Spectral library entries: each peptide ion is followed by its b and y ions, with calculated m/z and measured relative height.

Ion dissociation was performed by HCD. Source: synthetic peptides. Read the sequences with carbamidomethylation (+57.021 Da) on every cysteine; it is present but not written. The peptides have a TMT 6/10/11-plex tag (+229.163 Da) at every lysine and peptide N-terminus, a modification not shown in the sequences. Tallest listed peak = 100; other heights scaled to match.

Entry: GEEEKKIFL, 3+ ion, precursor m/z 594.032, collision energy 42
132.102; 5 y1
279.170; 29 y2
287.192; 54 b1
416.234; 100 b2
516.292; 55 b5²⁺
545.277; 90 b3
553.889; 38 y5²⁺
618.410; 32 y6²⁺
682.931; 31 y7²⁺
694.921; 5 b6²⁺
747.453; 54 y8²⁺
749.512; 43 y4
1031.577; 15 b5

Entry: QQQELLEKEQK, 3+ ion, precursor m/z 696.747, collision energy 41
358.229; 96 b1
376.276; 59 y1
486.287; 44 b2
495.821; 27 y4²⁺
504.334; 53 y2
614.346; 48 b3
616.884; 16 y6²⁺
633.377; 46 y3
673.426; 21 y7²⁺
728.432; 16 b8²⁺
737.948; 8 y8²⁺
743.389; 100 b4
792.953; 16 b9²⁺
801.977; 12 y9²⁺
856.473; 56 b5
856.983; 9 b10²⁺
866.006; 37 y10²⁺
969.557; 44 b6
990.635; 17 y4
1098.599; 41 b7
1119.677; 20 y5
1232.761; 13 y6

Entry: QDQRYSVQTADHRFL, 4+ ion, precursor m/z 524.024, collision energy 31
120.081; 2 imm. F
132.102; 3 y1
279.170; 2 y2
286.669; 16 y4²⁺
344.182; 8 y5²⁺
358.229; 2 b1
379.211; 3 b4²⁺
379.701; 7 y6²⁺
430.225; 6 y7²⁺
435.271; 8 y3
460.743; 1 b5²⁺
473.256; 100 b2
494.254; 1 y8²⁺
498.260; 1 y12³⁺
504.259; 26 b6²⁺
540.946; 80 y13³⁺
553.793; 62 b7²⁺
572.330; 40 y4
605.641; 4 b13³⁺
617.823; 39 b8²⁺
668.346; 19 b9²⁺
668.836; 14 y11²⁺
687.357; 29 y5
703.865; 3 b10²⁺
758.394; 16 y6
761.378; 11 b11²⁺
859.442; 15 y7